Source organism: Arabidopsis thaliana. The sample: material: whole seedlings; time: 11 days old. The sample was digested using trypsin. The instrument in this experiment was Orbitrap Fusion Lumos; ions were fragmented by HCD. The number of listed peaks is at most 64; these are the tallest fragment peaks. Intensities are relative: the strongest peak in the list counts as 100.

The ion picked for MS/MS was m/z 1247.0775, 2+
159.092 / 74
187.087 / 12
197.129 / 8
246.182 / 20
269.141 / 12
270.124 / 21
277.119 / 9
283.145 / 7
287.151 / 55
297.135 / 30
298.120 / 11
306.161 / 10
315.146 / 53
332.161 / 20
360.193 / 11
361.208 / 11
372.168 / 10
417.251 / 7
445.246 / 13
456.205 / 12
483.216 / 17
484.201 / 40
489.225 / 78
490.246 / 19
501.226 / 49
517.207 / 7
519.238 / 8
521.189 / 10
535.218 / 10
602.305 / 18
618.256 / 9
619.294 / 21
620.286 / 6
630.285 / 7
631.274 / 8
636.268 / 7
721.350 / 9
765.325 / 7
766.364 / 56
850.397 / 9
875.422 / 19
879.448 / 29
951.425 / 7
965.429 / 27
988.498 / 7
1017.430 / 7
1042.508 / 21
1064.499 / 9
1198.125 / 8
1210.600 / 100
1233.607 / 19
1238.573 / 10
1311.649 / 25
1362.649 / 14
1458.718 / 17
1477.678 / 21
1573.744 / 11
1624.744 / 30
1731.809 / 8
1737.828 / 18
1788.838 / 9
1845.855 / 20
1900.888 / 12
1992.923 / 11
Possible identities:
#1 QWWFGGGTDFTPAYIFEEDVK (confident, 99%)
Elemental formula: C120H157N25O34
Theoretical neutral mass: 2492.1325 Da
Precursor error: +3.2 ppm
Explained intensity: 63%
Backbone bonds with an ion: 16 of 20
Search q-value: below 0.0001
Observed mass: 2492.140 Da
Marked peaks: y10 = 1210.60 | W immonium = 159.09 | y6 = 766.36 | a2 = 287.15 | b2 = 315.15 | b3 = 501.23 | b3-NH3 = 484.20 | b2-H2O = 297.14 | y7 = 879.45 | y11 = 1311.65 | y8 = 1042.51 | y5 = 619.29 | int. PAY = 332.16 | y2 = 246.18 | y17 = 1845.86 | y4 = 490.25 | y12 = 1458.72 | b3-H2O = 483.22 | int. PAYI = 445.25 | y18 = 1992.92 | y13 = 1573.74 | y3 = 361.21 | b2-NH3 = 298.12 | int. FEED = 521.19 | prec-NH3 2+ = 1238.57 | y16 = 1788.84 | int. FE = 277.12 | y12-NH3 2+ = 721.35 | y15 = 1731.81 | b9-H2O = 1017.43 | b4-H2O = 630.29
Apparently also in the isolation window: YFSPVYLFDEGSTISWIPC[+57.0215]GR, 2+, precursor 1247.59. Ions: y4 = 489.23 | y5 = 602.31 | y7 = 875.42 | y8 = 988.50 | y11 = 1233.61 | y12 = 1362.65 | y13 = 1477.68 | y14 = 1624.74 | y15 = 1737.83 | y16 = 1900.89